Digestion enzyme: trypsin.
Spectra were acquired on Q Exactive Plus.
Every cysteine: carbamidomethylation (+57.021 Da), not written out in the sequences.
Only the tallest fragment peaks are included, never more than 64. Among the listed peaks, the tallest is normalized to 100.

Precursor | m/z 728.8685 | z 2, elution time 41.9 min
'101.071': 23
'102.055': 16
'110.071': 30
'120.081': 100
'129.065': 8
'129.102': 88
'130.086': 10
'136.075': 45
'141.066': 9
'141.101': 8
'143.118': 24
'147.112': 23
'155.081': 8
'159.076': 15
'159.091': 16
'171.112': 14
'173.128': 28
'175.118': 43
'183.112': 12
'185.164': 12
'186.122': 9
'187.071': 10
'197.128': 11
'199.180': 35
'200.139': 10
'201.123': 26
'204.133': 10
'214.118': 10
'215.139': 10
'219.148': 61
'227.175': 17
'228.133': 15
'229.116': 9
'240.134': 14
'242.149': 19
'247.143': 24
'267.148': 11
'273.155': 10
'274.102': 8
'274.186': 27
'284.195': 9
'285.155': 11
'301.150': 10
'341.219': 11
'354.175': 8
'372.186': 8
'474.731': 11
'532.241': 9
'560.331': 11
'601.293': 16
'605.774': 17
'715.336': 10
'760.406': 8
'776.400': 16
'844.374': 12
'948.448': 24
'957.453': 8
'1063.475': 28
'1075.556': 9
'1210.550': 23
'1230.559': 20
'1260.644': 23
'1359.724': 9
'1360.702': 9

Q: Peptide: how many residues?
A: It has 13 residues.

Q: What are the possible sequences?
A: LITGDLENPDDVR, firm, 99%

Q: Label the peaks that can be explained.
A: 102.055 = Imm-E, 175.118 = y1, 199.180 = a2, 227.175 = b2, 274.186 = y2, 372.186 = y3-NH3, 601.293 = y5, 715.336 = y6, 844.374 = y7, 957.453 = y8, 1230.559 = y11

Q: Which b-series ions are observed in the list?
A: b2.